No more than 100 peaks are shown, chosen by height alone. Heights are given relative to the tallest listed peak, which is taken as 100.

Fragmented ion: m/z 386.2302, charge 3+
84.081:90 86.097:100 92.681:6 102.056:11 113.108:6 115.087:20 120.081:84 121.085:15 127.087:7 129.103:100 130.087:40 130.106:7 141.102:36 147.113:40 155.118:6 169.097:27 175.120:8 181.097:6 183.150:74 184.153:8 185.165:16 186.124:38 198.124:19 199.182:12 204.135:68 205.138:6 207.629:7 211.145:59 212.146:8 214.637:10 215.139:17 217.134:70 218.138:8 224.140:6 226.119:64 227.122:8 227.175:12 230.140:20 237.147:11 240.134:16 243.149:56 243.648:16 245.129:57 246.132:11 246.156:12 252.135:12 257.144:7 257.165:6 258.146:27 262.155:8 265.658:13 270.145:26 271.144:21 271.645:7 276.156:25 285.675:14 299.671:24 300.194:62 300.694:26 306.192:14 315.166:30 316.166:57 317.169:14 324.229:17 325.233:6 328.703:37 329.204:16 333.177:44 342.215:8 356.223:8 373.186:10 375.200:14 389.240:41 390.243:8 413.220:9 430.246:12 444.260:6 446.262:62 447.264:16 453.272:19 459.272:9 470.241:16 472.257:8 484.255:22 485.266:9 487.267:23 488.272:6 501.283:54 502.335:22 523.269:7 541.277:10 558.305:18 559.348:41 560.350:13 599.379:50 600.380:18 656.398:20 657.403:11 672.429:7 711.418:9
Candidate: GKPFAPLLE[Carbamidomethyl]K - 75%
Marked peaks: imm(K-NH3) at 84.08 | imm(L/I) at 86.10 | imm(F) at 120.08 | imm(F) iso1 at 121.09 | y1-H2O at 129.10 | y1-NH3 at 130.09 | y1-H2O iso1 at 130.11 | y1 at 147.11 | b2-NH3 at 169.10 | b2 at 186.12 | b6++ at 299.67 | y2-H2O at 315.17 | int PFA at 316.17 | int PFA iso1 at 317.17 | int PLL at 324.23 | int PLL iso1 at 325.23 | y5++ at 328.70 | y5++ iso1 at 329.20 | y2 at 333.18 | b4-NH3 at 413.22 | b4 at 430.25 | int KPFA at 444.26 | y3 at 446.26 | y3 iso1 at 447.26 | b5-NH3 at 484.26 | b5 at 501.28 | y4 at 559.35 | y4 iso1 at 560.35 | y5 at 656.40 | y5 iso1 at 657.40 | b7 at 711.42

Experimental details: Conditions of this sample: method: data-dependent acquisition. Proteolysis was carried out with trypsin. Ion dissociation was performed by HCD.